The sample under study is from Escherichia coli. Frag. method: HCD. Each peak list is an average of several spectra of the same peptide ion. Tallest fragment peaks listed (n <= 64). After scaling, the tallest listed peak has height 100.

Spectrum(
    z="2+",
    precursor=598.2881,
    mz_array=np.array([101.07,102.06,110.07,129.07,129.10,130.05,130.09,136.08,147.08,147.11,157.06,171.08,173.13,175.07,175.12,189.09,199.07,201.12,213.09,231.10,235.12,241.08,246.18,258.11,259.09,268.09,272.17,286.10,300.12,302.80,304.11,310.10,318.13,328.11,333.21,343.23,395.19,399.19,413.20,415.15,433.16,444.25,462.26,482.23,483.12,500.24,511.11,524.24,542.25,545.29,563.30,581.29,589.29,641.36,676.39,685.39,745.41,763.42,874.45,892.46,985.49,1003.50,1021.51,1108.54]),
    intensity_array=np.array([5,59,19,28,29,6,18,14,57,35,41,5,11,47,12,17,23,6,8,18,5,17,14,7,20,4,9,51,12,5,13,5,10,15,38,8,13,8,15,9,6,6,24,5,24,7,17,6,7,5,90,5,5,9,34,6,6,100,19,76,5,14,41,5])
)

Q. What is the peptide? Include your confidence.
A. SSEESITESVK
Confidence: 0.99
Also possible: nothing close

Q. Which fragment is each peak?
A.
- immonium E, 102.06
- y1-18, 129.10
- y1-17, 130.09
- a2, 147.08
- y1, 147.11
- b2-18, 157.06
- int SI-28, 173.13
- b2, 175.07
- int SI, 201.12
- int TE-18, 213.09
- int TE, 231.10
- int EE-18, 241.08
- y2, 246.18
- int EE, 259.09
- b3-18, 286.10
- int TES-18, 300.12
- b3, 304.11
- int TES, 318.13
- y3, 333.21
- b4-18, 415.15
- b4, 433.16
- y4-18, 444.25
- y4, 462.26
- y5-18, 545.29
- y5, 563.30
- prec-18^2+, 589.29
- y6, 676.39
- y7-18, 745.41
- y7, 763.42
- y8-18, 874.45
- y8, 892.46
- y9-18, 1003.50
- y9, 1021.51
- y10, 1108.54

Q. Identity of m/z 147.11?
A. m/z 147.11 is y1: the last residue (K), charge 1+.

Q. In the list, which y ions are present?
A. y1, y2, y3, y4, y5, y6, y7, y8, y9 and y10.